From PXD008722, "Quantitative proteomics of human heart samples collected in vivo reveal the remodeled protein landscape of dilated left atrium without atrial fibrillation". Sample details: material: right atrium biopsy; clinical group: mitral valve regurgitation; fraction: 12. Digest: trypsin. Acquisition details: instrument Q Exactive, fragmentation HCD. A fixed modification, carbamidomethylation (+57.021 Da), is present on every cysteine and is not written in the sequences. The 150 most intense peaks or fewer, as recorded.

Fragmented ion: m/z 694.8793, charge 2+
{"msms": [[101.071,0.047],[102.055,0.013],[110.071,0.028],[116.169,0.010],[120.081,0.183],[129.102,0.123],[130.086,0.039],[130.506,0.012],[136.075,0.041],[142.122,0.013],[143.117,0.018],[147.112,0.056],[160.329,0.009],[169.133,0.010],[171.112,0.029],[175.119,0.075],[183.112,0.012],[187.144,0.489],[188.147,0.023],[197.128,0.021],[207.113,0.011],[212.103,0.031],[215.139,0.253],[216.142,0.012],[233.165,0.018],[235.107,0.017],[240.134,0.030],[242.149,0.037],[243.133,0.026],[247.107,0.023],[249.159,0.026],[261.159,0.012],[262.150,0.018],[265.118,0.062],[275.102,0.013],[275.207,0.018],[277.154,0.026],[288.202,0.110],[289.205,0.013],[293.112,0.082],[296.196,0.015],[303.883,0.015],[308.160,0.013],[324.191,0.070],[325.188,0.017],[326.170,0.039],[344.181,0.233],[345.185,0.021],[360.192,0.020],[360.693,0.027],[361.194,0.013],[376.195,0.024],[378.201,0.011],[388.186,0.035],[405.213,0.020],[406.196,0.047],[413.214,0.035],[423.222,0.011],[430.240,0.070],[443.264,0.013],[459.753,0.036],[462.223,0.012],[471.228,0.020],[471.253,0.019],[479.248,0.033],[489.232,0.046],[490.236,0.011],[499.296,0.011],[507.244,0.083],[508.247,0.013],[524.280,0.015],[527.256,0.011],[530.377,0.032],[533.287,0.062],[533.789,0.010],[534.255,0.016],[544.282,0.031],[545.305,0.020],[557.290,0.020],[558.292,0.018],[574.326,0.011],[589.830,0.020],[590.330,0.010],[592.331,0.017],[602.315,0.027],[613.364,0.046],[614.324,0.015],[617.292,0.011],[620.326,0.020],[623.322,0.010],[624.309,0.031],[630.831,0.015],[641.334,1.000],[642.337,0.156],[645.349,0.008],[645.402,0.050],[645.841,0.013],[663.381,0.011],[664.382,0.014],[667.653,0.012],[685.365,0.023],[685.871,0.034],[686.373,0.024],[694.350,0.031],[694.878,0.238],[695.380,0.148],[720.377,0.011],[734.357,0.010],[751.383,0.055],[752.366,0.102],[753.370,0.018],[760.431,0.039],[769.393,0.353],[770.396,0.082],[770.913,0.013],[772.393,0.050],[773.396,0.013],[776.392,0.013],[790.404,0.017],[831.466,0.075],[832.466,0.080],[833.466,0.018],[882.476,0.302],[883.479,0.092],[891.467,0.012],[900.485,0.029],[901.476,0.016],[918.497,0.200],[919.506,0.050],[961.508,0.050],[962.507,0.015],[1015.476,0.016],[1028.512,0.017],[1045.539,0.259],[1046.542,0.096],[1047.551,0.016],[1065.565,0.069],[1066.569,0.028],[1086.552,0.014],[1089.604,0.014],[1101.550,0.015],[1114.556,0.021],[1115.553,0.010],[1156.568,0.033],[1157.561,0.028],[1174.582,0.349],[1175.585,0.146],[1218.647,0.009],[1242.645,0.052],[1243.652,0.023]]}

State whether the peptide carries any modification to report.
Yes - cyclisation to pyroglutamate on the N-terminus.

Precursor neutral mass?
Neutral mass = 2 × (m/z − 1.00728) = 1387.744 Da.

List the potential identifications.
(-17.03)-QVLFSADDRVKK - confident

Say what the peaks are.
y_1 (147.112); y_2 (275.207); y_4 (530.377); y_5 (645.402); y_6 (760.431); y_7 (831.466); y_8 (918.497); y_8++ (459.753); y_9 (1065.565); y_9++ (533.287); y_10++ (589.830); b_3 (324.191); b_9 (1015.476); b_10 (1114.556); b_11 (1242.645); y_1-H2O (129.102); y_1-NH3 (130.086); y_8-H2O (900.485); y_8-NH3 (901.476); y_9-H2O++ (524.280); a_2 (183.112); a_3 (296.196); a_10 (1086.552); parent-H2O++ (685.871); parent++ (694.878); immonium Q (101.071); immonium F (120.081); y_9++ isotope (533.789); y_10++ isotope (590.330); parent-H2O++ isotope (686.373); parent++ isotope (695.380); y_7 isotope (832.466); y_7 2nd isotope (833.466); y_8 isotope (919.506); y_9 isotope (1066.569); b_10 isotope (1115.553); b_11 isotope (1243.652)

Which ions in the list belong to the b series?
b3, b9, b10 and b11.

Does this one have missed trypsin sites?
Missed cleavage count: 2; located after R9 and K11.

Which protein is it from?
Fructose-bisphosphate aldolase C (ALDOC, P09972), residues 61 to 72.